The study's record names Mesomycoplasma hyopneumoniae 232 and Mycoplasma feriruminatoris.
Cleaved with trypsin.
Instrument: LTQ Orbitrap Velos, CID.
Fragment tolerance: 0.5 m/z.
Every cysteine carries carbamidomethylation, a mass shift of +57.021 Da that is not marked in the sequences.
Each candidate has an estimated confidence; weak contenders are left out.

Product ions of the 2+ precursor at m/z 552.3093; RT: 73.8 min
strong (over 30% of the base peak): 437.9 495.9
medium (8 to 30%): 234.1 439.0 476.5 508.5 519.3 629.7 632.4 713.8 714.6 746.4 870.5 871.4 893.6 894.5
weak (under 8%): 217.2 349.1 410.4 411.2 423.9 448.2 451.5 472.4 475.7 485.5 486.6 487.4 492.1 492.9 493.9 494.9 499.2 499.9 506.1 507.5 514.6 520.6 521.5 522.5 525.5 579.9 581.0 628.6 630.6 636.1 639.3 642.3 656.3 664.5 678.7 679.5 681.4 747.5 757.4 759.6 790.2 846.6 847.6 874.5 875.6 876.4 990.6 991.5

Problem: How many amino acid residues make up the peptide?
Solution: A total of 10 residues.

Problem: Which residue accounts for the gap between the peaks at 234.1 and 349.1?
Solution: Between the peaks lies a gap of 115.0, matching aspartate (D), for which the residue mass is 115.0.

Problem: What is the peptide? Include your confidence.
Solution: LPFNLAVDSK (confidence 99%)

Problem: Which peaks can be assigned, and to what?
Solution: y9^2+ at 495.9, b8 at 870.5, y8 at 893.6, y2 at 234.1, y7 at 746.4, y5 at 519.3, b8 M+1 at 871.4, y6 at 632.4, y8 M+1 at 894.5, y9 at 990.6, y4 at 448.2, y8-18 at 875.6, y7 M+1 at 747.5, b4 at 472.4, y3 at 349.1, y2-17 at 217.2, b6 at 656.3, y9 M+1 at 991.5

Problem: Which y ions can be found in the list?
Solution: y2, y3, y4, y5, y6, y7, y8 and y9.

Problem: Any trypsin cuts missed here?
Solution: No missed cleavages.

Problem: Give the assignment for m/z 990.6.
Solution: m/z 990.6 corresponds to y9, i.e. the last 9 residues (PFNLAVDSK), charge 1+.